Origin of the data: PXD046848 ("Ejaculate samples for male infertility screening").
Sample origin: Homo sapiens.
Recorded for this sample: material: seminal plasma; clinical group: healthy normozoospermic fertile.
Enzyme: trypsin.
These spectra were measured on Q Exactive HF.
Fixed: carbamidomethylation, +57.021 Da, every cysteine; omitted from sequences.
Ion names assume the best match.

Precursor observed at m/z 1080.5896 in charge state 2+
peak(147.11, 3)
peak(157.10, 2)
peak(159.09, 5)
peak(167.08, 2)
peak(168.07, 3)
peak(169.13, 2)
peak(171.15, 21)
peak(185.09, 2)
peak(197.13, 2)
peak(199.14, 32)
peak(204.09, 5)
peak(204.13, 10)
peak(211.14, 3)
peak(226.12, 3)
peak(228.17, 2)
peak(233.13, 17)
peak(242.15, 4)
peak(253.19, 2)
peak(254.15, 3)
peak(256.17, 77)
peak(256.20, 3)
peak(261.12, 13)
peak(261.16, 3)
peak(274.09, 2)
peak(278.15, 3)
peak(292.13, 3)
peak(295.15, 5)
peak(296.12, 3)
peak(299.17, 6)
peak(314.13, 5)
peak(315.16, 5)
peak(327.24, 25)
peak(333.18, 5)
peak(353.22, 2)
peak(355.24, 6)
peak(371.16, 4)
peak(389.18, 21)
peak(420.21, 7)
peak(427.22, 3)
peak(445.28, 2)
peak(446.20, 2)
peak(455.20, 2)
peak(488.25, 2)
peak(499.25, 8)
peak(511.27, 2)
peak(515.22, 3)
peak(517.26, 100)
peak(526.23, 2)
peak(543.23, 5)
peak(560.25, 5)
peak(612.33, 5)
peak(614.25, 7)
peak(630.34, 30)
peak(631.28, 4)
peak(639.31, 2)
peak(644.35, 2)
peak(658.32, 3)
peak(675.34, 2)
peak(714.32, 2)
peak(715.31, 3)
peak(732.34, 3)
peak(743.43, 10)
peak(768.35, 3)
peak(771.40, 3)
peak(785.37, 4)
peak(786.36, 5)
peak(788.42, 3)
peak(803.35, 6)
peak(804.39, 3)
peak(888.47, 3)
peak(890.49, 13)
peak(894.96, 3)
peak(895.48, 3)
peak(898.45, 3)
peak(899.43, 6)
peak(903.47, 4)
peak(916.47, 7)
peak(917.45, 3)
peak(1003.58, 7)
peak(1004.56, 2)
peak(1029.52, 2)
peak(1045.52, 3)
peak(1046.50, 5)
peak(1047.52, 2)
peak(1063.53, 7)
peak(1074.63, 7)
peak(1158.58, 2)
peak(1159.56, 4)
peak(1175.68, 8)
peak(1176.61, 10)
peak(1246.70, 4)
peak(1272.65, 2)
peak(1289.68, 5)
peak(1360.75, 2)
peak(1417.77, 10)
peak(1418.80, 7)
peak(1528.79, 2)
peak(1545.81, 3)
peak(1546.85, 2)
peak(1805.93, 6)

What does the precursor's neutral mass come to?
Result 2159.165 Da; calc: (m/z − 1.00728) × 2.

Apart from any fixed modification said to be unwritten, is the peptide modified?
No, there is none to report.

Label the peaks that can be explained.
{"147.11": "y1 +K", "204.13": "y2 +G", "333.18": "y3 +E", "420.21": "y4 +S", "517.26": "y5 +P", "630.34": "y6 +L", "743.43": "y7 +I", "890.49": "y8 +F", "1003.58": "y9 +L", "1074.63": "y10 +A", "1175.68": "y11 +T", "1246.70": "y12 +A", "1360.75": "y13 +N", "1545.81": "y15 +QG", "1805.93": "y17 +PY", "903.47": "y17^2", "199.14": "b2 +VV", "256.17": "b3 +G", "355.24": "b4 +V", "1417.77": "b14", "315.16": "y3-H2O", "499.25": "y5-H2O", "612.33": "y6-H2O", "1528.79": "y15-NH3", "894.96": "y17-NH3^2", "171.15": "a2", "228.17": "a3", "327.24": "a4", "157.10": "internal VG", "167.08": "internal PS-H2O", "169.13": "internal VP-CO", "185.09": "internal PS", "197.13": "internal VP", "211.14": "internal LP", "233.13": "internal PY-CO", "254.15": "internal GVP", "261.12": "internal PY", "261.16": "internal LF", "292.13": "internal YQ", "296.12": "internal PSE-H2O", "314.13": "internal PSE", "353.22": "internal VGVP", "389.18": "internal PYQ", "427.22": "internal LPSE", "445.28": "internal ALFI", "446.20": "internal PYQG", "488.25": "internal VPYQ", "560.25": "internal PYQGN", "631.28": "internal PYQGNA"}

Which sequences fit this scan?
VVGVPYQGNATALFILPSEGK
Estimated confidence: 99%

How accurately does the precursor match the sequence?
The error is +0.9 ppm, given a calculated m/z of 1080.5886.